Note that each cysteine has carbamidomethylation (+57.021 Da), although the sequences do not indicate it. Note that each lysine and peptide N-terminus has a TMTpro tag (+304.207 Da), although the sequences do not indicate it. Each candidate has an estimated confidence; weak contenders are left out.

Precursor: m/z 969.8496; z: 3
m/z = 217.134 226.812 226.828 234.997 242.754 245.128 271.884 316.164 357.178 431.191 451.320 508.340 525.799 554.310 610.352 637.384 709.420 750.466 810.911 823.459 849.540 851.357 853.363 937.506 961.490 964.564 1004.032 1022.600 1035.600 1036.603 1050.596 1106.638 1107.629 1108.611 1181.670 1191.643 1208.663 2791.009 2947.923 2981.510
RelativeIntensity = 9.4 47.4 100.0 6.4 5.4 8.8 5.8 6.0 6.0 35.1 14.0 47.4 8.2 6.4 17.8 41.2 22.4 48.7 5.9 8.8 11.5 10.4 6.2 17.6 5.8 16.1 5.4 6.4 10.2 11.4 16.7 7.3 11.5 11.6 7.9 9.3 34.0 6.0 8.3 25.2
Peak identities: {"int(PF-CO)": 217.13, "int(PF)": 245.13, "int(PFA)": 316.16, "int(AADV)": 357.18, "int(PFAD)": 431.19, "y1": 451.32, "y2": 508.34, "b3": 610.35, "y3": 637.38, "b4": 709.42, "y4": 750.47, "b6": 823.46, "y5": 849.54, "b7": 937.51, "y6": 964.56, "a8": 1022.60, "y7": 1035.60, "y7 13C": 1036.60, "b8": 1050.60, "y8": 1106.64, "b10-NH3": 1191.64, "b10": 1208.66}
Call: TGFVGGNLGTPFADYAADVIEGK [moderate]; alternatively TGFVGGNLGTPFADYAADVLEGK [very weak]
Leucine and isoleucine cannot be told apart here.

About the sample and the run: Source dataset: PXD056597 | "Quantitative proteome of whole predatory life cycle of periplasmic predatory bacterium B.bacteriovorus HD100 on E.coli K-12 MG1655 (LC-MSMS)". The sample under study is from Bdellovibrio bacteriovorus HD100. The sample: strain: HD100 and K-12 MG1655; material: cell pellet; genotype: wild type; medium: Ca/HEPES buffer. Protease for the digest: trypsin. What were the spectra measured on? Orbitrap Fusion Lumos.